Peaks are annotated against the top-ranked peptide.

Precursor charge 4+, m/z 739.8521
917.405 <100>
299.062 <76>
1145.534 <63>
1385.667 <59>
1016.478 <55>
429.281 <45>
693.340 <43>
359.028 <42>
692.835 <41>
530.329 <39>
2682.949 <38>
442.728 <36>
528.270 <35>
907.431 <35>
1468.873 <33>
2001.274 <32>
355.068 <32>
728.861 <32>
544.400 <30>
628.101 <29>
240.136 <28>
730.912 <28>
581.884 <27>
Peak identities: y4 at 429.281; y5 +T at 530.329; y11 at 1145.534; y14 2+ +PAA at 692.835; b5 at 528.270; b8 +EME at 917.405; b9 +V at 1016.478; y9-H2O 2+ at 442.728; b2-NH3 at 240.136; y14 2+ isotope at 693.340
Possible peptides:
1) KQAAEEMEVQVEEAPAAENGAEDTPGKK | 90%
Modifications: none
Calculated mass: 2955.3768 Da
Precursor error: +0.9 ppm
Backbone bonds with an ion: 7 of 27
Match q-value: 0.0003
Neutral mass: 2955.379 Da

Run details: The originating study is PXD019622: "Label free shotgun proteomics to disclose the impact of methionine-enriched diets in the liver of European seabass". Sample from Dicentrarchus labrax. The sample: material: liver; time: 85 days of feeding. Digestion: trypsin. Acquired on Q Exactive.